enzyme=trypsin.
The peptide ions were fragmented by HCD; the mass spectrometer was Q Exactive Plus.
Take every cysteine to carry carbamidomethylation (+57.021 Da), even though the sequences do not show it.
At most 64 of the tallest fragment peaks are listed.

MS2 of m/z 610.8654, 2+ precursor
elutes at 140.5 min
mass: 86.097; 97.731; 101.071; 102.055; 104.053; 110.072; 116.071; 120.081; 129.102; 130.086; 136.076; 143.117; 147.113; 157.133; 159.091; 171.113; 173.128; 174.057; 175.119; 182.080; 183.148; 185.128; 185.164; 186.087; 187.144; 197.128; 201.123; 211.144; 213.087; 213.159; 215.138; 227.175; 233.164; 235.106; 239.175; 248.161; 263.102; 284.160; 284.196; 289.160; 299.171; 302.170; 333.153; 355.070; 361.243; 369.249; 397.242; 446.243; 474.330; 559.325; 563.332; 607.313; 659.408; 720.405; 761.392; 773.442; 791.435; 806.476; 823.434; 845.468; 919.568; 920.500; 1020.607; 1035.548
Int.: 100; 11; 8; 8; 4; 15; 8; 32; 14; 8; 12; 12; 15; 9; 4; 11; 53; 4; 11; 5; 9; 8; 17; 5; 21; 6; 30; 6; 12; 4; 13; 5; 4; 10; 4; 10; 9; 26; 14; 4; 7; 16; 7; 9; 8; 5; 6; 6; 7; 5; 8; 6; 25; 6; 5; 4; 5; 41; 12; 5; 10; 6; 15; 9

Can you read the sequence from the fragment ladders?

The neutral mass calculated from the precursor m/z 610.8654 and charge 2+ is 1219.716 Da.

Series: y; read from: C-terminus; start: water plus a proton (19.018):
y1 147.113: +128.095 = K
y2 248.161: +101.048 = T
y3 361.243: +113.082 = L/I
y4 474.330: +113.087 = L/I
y6 659.408: +185.078 = maybe A + N, or G + Q; order not shown
y7 806.476: +147.068 = F
y8 919.568: +113.092 = L/I
y9 1020.607: +101.039 = T
How far from the last y ion to MH+? 200.12 = maybe L/I + S, or T + V; order not shown

b series, read from the N-terminus, beginning at a proton (1.007):
b2 201.123: +200.116 = maybe L/I + S, or T + V; order not shown
b3 302.170: +101.047 = T

So far the sequence reads {200.116}TLF{185.078}LLTK, with masses in place of the unread parts. L stands for leucine or isoleucine, which have the same mass.

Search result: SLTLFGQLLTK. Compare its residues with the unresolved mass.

200.116: SL, 200.116 by calculation
185.078: GQ, 185.080 by calculation
Total: 1219.718 Da calculated, 1219.716 Da from the precursor.

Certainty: 0.99
Peak labels: {"imm(L/I)": 86.097, "imm(Q)": 101.071, "imm(F)": 120.081, "y1-18": 129.102, "y1-17": 130.086, "y1": 147.113, "a2": 173.128, "int. GQ": 186.087, "int. LT-28": 187.144, "int. LT-18": 197.128, "b2": 201.123, "int. LT": 215.138, "int. LL": 227.175, "y2": 248.161, "b3-18": 284.160, "int. GQL": 299.171, "b3": 302.170, "int. FGQ": 333.153, "y3": 361.243, "b4-18": 397.242, "y4": 474.330, "y6": 659.408, "y7": 806.476, "y8": 919.568, "y9": 1020.607}